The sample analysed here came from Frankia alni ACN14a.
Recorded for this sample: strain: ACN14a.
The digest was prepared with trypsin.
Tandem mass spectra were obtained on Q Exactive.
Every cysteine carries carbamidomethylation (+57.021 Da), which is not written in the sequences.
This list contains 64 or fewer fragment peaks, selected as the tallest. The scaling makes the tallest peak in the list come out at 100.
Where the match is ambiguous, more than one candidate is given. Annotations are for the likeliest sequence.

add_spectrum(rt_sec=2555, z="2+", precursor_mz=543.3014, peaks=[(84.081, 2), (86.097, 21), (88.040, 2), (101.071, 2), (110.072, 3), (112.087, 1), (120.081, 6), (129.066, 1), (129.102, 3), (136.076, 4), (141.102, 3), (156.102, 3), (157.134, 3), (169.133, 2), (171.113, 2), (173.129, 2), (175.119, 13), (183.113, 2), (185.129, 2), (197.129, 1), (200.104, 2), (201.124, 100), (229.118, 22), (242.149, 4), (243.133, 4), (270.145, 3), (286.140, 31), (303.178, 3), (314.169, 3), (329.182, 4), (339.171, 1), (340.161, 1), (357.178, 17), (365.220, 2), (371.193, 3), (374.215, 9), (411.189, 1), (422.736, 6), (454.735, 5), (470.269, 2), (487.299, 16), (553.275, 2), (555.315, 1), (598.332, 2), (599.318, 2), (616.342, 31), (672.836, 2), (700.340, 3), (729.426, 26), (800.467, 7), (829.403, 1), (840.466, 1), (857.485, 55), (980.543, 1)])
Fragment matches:
ion	m/z
y1	175.119
y2	303.178
y3	374.215
y4	487.299
y5	616.342
y6	729.426
y6++	365.220
y7	800.467
y8	857.485
b2	229.118
b3	286.140
b4	357.178
y5-H2O	598.332
y5-NH3	599.318
y8-NH3	840.466
b4-H2O	339.171
a1	88.040
a2	201.124
a4	329.182
internal GA	129.066
internal AI-CO	157.134
internal IG	171.113
internal AI	185.129
internal AQ	200.104
internal IGA	242.149
internal IE	243.133
internal AIE	314.169
internal GAIE	371.193
imm. L/I	86.097
imm. Q	101.071
imm. R-NH3	112.087
Sequences that fit: {"DIGAIEIAQR": "99%"}
Elemental formula: C46H80N14O16; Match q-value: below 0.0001; Observed mass: 1084.588 Da; Order not fixed by the main ion series: D1-I2